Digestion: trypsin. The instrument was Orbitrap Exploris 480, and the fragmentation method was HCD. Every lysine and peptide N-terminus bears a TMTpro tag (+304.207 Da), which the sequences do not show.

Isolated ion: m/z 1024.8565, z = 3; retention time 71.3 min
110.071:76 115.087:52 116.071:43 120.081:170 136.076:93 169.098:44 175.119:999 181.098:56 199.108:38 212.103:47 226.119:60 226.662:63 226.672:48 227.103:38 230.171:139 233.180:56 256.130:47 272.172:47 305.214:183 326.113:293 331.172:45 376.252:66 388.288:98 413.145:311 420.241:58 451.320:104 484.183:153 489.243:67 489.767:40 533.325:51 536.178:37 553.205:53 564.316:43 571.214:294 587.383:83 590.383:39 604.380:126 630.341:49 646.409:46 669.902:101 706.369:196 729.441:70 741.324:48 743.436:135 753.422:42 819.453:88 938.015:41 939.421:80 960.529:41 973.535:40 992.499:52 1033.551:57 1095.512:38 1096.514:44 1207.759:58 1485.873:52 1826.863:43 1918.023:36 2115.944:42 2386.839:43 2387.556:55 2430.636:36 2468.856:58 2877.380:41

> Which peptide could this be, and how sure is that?
DILKEMFPYEASTPTGISASC[Trioxidation]R, 0.90

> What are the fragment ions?
- F immonium, 120.081
- Y immonium, 136.076
- y1, 175.119
- int. TP-H2O, 181.098
- int. TP, 199.108
- int. PTG, 256.130
- intact tag, 305.214
- y2, 326.113
- y3, 413.145
- b1, 420.241
- y4, 484.183
- b2, 533.325
- y5-H2O, 553.205
- y5, 571.214
- b5++, 604.380
- b3, 646.409
- b6++, 669.902
- y7, 741.324
- b7++, 743.436
- b10++, 938.015
- y9, 939.421
- b11++, 973.535
- b5, 1207.759
- b7, 1485.873

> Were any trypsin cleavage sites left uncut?
The number of missed sites is 1: after K4.

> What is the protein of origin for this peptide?
Lamina-associated polypeptide 2, isoforms beta/gamma (TMPO, P42167), residues 343 to 364.

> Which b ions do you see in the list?
b1, b2, b3, b5, b6, b7, b10 and b11.